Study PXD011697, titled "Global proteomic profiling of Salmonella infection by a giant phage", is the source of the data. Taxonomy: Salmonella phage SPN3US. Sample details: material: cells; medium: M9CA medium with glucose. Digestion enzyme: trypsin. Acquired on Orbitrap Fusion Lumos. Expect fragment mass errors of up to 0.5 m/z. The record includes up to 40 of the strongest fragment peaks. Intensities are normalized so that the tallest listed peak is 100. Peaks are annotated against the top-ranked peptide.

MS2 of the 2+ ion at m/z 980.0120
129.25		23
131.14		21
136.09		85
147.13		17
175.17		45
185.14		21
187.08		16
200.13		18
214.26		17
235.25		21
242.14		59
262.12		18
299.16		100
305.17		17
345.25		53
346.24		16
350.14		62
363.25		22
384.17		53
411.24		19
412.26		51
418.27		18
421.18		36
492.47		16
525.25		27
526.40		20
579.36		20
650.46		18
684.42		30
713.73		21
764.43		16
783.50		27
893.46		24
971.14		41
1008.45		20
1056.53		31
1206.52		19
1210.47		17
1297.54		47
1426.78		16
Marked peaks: 175.17: y1 +R, 526.40: y4 +HTL, 684.42: y6 +GT, 783.50: y7 +V, 1056.53: y9 +C(+57.02)I, 1426.78: y13, 242.14: b2 +LQ, 299.16: b3 +G, 214.26: a2, 418.27: a4, 971.14: prec-H2O^2+
Match: LQGFSPSSVC(+57.02)IVGTHTLR [0.90]
Modifications: carbamidomethylation on C10 | Monoisotopic mass: 1958.0044 Da | Precursor mass error: +2.6 ppm | Observed mass: 1958.009 Da | Stretches of unproven order: L1-Q2, F4-S5, P6-V9, C10-I11, G13-T14, H15-L17